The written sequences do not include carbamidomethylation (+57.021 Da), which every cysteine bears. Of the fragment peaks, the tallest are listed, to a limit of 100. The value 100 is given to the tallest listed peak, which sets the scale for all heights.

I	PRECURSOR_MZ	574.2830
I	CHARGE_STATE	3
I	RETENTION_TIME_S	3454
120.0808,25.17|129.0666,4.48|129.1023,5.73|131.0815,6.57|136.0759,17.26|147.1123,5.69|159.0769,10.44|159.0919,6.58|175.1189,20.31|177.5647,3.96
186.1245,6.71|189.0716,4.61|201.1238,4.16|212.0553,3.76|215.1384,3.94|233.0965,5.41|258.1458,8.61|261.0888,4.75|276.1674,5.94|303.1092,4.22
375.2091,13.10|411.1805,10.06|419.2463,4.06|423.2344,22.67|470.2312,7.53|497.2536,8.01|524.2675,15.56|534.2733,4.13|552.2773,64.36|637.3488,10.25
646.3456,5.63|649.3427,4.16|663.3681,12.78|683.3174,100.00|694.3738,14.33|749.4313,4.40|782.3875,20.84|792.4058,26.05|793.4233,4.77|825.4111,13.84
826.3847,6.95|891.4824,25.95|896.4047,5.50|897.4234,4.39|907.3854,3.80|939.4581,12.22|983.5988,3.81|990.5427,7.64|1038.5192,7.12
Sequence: LCHLLGMNVMEFTR
Match confidence: 0.99
Modifications: only the fixed ones
Molecular formula: C74H121N21O20S3
Error: +0.7 ppm
Explained intensity: 60%
Species: Homo sapiens
Residues whose order the peaks leave open: L1-H3
Peak annotations:
- 120.0808: imm F
- 175.1189: y1
- 233.0965: int ME-CO
- 261.0888: int ME
- 276.1674: y2
- 411.1805: b3
- 423.2344: y3
- 470.2312: b8(2+)
- 524.2675: b4
- 552.2773: y4
- 637.3488: b5
- 683.3174: y5
- 694.3738: b6
- 782.3875: y6
- 825.4111: b7
- 939.4581: b8
- 1038.5192: b9
Probably co-isolated: SAVVEMLIMR [z=2] - b2 159.0769, b3 258.1458, y3 419.2463, y5 663.3681, y6 792.4058, y7 891.4824, y8 990.5427

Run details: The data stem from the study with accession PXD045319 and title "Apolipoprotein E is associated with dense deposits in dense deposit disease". The sample is from Homo sapiens. Experimental condition: material: laser-microdissected glomeruli (FFPE kidney biopsy). The protease here was trypsin.